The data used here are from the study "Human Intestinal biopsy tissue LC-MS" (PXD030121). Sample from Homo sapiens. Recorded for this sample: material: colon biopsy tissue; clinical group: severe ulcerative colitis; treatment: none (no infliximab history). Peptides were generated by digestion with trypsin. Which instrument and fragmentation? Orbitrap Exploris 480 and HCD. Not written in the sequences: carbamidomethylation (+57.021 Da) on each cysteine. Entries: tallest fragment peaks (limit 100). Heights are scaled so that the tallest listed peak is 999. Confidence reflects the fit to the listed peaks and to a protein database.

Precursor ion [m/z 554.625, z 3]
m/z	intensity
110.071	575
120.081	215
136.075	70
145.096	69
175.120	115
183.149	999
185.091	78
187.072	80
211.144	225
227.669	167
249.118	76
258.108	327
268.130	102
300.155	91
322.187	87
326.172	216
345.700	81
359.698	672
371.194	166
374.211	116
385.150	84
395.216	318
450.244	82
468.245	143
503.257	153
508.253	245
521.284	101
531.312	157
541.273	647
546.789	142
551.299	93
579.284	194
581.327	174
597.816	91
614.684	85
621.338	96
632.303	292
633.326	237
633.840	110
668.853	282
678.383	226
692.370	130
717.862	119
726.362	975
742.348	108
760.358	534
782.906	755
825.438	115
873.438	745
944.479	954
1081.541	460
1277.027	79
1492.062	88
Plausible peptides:
#1 PLDAALHALQEEQAR: 99%
Molecular formula: C71H116N22O24
Theoretical neutral mass: 1660.8533 Da
Matched intensity: 79%
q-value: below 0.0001
Protein: Interferon-induced 35 kDa protein (IFI35, P80217)
Protein positions: 4-18
Species: Homo sapiens
Peptide ends: one end was not made by the enzyme
Assignments: a2 (183.149) | y13^2+ (726.362) | y8 (944.479) | y14^2+ (782.906) | y7 (873.438) | b7^2+ (359.698) | y9^2+ (541.273) | imm. H (110.071) | y6 (760.358) | y9 (1081.541) | internal-QE (258.108) | b8^2+ (395.216) | y5 (632.303) | y12^2+ (668.853) | y11^2+ (633.326) | b2 (211.144) | b3 (326.172) | b6 (581.327) | internal-LQE (371.194) | y4 (503.257) | b5 (468.245) | y13-NH3^2+ (717.862) | y3 (374.211) | y1 (175.120) | y6-H2O (742.348) | y10^2+ (597.816) | internal-LDA (300.155) | internal-ALH (322.187) | internal-HALQ (450.244) | internal-DA (187.072)